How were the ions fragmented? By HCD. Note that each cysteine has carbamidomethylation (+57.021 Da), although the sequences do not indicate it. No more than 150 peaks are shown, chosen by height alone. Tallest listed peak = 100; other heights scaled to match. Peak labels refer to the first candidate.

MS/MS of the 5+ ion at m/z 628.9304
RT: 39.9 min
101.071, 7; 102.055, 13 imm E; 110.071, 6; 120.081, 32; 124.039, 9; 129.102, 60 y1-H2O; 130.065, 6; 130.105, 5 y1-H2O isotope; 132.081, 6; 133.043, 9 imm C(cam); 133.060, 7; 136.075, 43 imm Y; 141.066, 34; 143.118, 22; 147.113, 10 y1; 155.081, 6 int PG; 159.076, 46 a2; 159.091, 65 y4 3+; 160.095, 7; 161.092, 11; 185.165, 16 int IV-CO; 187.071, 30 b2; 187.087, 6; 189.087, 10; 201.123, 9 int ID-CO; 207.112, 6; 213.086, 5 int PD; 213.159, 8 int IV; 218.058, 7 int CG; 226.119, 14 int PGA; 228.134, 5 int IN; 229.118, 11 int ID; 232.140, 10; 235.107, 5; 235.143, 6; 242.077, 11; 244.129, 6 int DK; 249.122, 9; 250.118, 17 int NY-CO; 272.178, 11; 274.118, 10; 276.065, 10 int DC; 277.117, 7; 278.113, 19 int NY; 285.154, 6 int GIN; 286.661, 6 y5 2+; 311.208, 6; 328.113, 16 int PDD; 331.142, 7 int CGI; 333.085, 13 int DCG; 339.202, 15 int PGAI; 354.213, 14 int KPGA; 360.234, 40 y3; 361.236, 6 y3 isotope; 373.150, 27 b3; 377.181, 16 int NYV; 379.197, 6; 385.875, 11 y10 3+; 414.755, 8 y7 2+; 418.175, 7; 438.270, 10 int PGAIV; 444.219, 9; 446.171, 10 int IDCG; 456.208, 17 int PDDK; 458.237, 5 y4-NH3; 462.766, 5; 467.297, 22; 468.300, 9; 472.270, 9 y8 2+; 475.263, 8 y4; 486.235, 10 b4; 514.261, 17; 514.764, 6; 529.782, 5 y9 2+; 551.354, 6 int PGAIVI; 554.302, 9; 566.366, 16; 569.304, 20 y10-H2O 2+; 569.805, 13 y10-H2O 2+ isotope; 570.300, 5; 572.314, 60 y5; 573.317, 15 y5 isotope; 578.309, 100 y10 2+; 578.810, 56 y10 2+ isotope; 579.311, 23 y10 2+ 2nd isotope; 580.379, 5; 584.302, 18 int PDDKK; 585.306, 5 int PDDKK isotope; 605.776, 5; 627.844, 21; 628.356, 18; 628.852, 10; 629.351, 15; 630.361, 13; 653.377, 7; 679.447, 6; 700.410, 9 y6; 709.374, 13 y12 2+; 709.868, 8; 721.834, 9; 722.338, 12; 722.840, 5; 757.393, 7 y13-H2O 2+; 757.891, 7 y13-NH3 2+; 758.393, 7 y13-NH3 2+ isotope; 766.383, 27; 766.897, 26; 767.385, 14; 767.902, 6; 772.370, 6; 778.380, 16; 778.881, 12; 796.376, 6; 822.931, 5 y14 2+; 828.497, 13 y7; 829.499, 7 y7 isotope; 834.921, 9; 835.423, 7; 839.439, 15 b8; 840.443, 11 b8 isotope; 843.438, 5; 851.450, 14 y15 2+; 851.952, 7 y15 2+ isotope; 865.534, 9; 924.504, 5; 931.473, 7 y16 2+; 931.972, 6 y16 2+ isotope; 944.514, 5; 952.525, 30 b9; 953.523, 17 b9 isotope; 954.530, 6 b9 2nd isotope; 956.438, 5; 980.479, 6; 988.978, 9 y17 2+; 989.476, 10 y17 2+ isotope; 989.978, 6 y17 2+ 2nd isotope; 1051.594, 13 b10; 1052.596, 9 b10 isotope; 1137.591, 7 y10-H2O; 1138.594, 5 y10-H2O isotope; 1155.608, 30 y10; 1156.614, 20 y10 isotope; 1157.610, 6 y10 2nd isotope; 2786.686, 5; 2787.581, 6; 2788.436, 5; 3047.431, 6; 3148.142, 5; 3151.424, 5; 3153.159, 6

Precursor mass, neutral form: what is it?
3139.616 Da, obtained as 5 × (m/z − 1.00728).

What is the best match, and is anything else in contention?
GEWIKPGAIVIDCGINYVPDDKKPN(+0.98)GRK
Match probability: 99%